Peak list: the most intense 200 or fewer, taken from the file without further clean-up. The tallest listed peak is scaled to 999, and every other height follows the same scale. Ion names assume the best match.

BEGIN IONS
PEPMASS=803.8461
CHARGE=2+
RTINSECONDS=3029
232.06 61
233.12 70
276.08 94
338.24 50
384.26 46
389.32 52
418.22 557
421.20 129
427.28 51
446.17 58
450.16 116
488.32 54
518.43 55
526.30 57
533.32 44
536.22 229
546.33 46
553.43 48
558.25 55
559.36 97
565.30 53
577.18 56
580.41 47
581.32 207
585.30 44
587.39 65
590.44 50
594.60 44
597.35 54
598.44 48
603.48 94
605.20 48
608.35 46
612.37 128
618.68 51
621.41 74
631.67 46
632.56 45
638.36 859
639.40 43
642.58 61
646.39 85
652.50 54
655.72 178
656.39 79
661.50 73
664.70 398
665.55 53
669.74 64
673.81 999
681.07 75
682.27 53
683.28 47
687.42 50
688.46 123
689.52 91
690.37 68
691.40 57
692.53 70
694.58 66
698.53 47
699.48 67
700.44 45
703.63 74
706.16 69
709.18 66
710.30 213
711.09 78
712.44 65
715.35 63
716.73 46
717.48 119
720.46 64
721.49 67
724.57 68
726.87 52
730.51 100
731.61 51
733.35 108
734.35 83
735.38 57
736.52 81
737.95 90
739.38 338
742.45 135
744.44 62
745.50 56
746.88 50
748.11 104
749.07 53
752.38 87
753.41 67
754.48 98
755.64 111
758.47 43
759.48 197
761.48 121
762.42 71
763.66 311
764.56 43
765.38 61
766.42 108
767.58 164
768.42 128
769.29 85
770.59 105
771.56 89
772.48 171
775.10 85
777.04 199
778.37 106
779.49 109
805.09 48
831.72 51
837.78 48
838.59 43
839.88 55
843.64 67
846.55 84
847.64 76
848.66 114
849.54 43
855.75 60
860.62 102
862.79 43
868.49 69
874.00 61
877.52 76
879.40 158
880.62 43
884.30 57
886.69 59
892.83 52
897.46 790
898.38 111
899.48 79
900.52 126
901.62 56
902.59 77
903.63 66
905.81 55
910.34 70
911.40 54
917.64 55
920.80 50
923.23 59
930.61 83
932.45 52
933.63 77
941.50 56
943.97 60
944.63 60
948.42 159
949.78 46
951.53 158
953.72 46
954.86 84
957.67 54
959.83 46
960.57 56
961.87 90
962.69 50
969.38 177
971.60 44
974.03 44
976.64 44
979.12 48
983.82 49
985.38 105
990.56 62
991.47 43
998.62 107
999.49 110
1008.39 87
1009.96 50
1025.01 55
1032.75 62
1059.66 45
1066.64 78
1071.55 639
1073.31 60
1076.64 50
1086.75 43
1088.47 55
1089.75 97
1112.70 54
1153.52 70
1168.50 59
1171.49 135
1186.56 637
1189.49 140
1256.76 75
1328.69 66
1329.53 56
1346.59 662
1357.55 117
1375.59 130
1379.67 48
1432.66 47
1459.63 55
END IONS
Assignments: 418.22: y3, 581.32: y4, 638.36: y5, 739.38: y6, 897.46: y8, 1071.55: y9, 1186.56: y10, 1346.59: y11, 673.81: y11^2, 1459.63: y12, 730.51: y12^2, 421.20: b3, 536.22: b4, 710.30: b5, 969.38: b8, 1189.49: b10, 1375.59: b11, 1432.66: b12, 778.37: y7-18, 879.40: y8-18, 1168.50: y10-18, 1008.39: b9-18, 1171.49: b10-18, 1357.55: b11-18, 639.40: y5 iso1, 898.38: y8 iso1
Possible sequences:
- FIC[+57.0215]DC[+71.0371]TGTGYWGR [probable, 90%]
Modifications: carbamidomethylation on C3 and propionamide on C5; Formula: C70H99N19O21S2; Precursor mass error: +4.5 ppm; Matched intensity: 37%; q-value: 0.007

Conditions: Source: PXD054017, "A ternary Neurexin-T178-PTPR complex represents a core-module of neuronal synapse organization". The study's record names Mus musculus and Rattus norvegicus. Sample details: material: brain membrane fraction; treatment: affinity purification with anti-NRX1-3; method: Orbitrap Elite, CID top10. The enzyme used for digestion was trypsin. Precursors were fragmented using CID. Fragment tolerance: 0.5 m/z.